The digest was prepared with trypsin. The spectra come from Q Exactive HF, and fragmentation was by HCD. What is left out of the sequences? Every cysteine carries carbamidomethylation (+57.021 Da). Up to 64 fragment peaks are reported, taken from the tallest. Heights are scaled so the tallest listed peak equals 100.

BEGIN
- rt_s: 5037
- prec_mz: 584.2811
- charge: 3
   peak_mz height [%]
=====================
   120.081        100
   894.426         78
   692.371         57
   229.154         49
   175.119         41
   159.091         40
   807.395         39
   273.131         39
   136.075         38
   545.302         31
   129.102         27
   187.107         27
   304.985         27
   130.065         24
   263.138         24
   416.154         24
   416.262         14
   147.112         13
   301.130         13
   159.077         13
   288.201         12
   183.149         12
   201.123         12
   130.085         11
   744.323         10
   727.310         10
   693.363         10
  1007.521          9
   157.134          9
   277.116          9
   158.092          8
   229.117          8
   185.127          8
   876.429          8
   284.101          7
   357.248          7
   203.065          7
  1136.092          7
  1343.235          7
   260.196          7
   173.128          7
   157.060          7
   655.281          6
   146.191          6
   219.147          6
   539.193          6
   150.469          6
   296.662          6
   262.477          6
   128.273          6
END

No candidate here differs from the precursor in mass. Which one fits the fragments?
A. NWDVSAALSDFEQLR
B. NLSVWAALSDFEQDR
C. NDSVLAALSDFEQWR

A fits best.

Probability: 0.99
Peak identities: y1 (175.12) | y2 (288.20) | y3 (416.26) | y4 (545.30) | y5 (692.37) | y6 (807.40) | y7 (894.43) | y8 (1007.52) | b2 (301.13) | b3 (416.15) | b7 (744.32) | y1-NH3 (158.09) | y7-H2O (876.43) | b2-NH3 (284.10) | b6-H2O (655.28) | b7-NH3 (727.31) | a2 (273.13) | int. AL-CO (157.13) | int. SA (159.08) | int. LS-CO (173.13) | int. AL (185.13) | int. VS (187.11) | int. LS (201.12) | int. SD (203.07) | int. FE (277.12) | imm(F) (120.08) | imm(W) (159.09)